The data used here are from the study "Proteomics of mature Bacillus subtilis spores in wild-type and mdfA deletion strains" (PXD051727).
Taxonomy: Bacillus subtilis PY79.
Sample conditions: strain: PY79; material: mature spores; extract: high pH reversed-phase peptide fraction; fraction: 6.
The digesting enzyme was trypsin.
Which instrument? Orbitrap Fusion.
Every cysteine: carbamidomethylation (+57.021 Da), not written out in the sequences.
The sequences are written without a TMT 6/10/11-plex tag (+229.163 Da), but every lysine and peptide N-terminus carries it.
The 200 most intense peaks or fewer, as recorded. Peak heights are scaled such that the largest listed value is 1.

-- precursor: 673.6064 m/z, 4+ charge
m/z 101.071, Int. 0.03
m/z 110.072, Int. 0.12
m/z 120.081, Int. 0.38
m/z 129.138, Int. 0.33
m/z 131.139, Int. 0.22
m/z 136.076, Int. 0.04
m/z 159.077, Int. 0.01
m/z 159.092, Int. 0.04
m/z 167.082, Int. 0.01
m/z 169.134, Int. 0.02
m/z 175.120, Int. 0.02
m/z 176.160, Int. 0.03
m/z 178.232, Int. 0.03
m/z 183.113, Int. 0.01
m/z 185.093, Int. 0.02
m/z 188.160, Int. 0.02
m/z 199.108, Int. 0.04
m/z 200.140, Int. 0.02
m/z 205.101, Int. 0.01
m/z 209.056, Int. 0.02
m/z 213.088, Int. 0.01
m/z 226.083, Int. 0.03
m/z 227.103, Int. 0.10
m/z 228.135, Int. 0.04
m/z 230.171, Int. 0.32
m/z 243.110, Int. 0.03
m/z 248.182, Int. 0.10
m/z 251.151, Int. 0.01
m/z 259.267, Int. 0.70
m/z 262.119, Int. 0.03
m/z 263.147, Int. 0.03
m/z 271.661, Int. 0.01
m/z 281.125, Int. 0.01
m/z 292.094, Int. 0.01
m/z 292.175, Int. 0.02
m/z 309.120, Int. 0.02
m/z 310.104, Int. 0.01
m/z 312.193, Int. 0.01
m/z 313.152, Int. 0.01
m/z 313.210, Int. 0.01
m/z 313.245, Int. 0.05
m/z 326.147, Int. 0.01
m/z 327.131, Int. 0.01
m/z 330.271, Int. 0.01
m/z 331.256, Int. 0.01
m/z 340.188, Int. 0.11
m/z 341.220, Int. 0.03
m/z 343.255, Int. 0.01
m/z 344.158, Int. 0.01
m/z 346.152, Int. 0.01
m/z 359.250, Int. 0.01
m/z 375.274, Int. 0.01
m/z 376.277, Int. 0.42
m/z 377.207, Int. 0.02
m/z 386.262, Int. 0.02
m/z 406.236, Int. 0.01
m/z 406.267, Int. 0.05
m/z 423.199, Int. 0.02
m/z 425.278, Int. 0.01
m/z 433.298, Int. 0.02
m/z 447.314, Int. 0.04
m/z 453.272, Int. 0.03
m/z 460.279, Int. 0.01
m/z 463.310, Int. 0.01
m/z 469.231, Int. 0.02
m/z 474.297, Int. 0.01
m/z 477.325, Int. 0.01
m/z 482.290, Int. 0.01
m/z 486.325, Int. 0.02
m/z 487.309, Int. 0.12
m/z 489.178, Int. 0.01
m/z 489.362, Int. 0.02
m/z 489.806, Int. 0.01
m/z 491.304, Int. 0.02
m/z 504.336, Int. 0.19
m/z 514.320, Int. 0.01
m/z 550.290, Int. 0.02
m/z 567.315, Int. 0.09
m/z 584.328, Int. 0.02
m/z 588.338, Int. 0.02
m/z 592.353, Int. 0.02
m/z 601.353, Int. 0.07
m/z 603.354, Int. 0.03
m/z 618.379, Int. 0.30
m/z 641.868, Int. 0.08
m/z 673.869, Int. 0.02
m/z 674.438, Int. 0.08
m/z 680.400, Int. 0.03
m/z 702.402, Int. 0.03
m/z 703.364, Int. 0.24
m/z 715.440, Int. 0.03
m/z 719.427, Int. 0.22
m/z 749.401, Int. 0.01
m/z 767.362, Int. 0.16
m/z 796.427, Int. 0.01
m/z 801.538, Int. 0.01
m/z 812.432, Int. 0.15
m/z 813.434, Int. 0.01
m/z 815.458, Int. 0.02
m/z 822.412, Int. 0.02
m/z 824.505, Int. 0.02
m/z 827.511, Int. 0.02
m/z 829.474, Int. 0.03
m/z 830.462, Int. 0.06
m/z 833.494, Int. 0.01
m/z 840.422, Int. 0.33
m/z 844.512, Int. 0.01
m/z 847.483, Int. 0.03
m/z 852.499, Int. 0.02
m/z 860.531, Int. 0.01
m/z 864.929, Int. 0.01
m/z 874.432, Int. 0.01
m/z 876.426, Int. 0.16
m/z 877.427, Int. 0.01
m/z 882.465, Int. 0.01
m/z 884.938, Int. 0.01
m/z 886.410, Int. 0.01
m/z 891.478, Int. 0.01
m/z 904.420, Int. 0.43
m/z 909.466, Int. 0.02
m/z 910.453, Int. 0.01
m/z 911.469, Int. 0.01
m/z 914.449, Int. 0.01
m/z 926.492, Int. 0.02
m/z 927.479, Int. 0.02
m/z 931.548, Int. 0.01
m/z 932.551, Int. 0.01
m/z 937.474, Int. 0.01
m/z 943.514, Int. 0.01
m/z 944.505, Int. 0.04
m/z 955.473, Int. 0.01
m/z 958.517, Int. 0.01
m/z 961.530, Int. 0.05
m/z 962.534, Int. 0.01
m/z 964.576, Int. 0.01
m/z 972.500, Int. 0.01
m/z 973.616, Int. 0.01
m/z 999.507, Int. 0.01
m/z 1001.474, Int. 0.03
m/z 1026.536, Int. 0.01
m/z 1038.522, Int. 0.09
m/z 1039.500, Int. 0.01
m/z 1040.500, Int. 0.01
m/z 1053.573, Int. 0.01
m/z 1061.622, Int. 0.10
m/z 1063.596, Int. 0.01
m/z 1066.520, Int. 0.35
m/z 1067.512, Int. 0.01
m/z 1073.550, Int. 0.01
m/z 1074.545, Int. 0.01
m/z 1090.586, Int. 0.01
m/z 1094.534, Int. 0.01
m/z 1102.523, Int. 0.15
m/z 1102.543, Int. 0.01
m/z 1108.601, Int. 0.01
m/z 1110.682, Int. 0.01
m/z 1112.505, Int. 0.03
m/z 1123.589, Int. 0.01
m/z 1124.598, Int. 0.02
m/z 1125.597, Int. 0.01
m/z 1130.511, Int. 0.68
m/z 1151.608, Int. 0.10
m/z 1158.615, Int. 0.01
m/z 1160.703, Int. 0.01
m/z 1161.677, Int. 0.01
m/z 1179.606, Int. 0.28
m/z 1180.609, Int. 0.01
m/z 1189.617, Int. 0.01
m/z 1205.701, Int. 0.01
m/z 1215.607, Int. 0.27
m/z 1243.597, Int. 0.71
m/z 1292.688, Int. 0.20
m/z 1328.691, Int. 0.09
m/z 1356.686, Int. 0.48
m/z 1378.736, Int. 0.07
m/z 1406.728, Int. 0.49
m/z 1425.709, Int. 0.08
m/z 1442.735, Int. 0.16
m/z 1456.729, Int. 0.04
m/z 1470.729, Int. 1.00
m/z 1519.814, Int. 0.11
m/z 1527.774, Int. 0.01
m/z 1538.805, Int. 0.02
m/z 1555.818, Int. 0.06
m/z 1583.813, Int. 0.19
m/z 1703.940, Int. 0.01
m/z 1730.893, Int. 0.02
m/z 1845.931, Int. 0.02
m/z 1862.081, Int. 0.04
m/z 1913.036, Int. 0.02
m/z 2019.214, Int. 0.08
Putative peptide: M(+15.99)FQDHPELLNIFNQTNQK 99%
Molecular formula: C114[13C]8H189N29[15N]2O35S | Error: +2.7 ppm | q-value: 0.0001 | Organism: Bacillus subtilis | Precursor neutral mass: 2690.396 Da
Matched peaks: Q immonium 101.071; H immonium 110.072; F immonium 120.081; reporter ion 129.138; reporter ion 131.139; int. PE-CO 199.108; int. LN-CO 200.140; int. PE 227.103; int. LN 228.135; whole tag 230.171; int. NQ 243.110; int. FN 262.119; int. NQT-H2O 326.147; int. PEL 340.188; int. LLN 341.220; int. NQT 344.158; y1-NH3 359.250; y1 376.277; b1 377.207; int. PELL 453.272; b2-CH4SO 460.279; y2-H2O 486.325; y2-NH3 487.309; y2 504.336; int. PELLN 567.315; b3-CH4SO 588.338; y3-NH3 601.353; y3 618.379; int. PELLNI 680.400; y4-NH3 702.402; b4-CH4SO 703.364; y4 719.427; b4 767.362; y5-H2O 829.474; y5-NH3 830.462; b5-CH4SO 840.422; y5 847.483; a5 876.426; a5 isotope 877.427; b5-H2O 886.410; b5 904.420; b13-NH3^2+ 914.449; b6-CH4SO 937.474; y6-H2O 943.514; y6-NH3 944.505; y6 961.530; y6 isotope 962.534; b6 1001.474; b7-CH4SO 1066.520; y7-H2O 1090.586; b16^2+ 1094.534; a7 1102.523; y7 1108.601; b7-H2O 1112.505; b7 1130.511; b8-CH4SO 1179.606; b8-CH4SO isotope 1180.609; a8 1215.607; b8 1243.597; b9-CH4SO 1292.688; a9 1328.691; b9 1356.686; b10-CH4SO 1406.728; a10 1442.735; b10 1470.729; b11-CH4SO 1519.814; a11 1555.818; b11 1583.813; b12 1730.893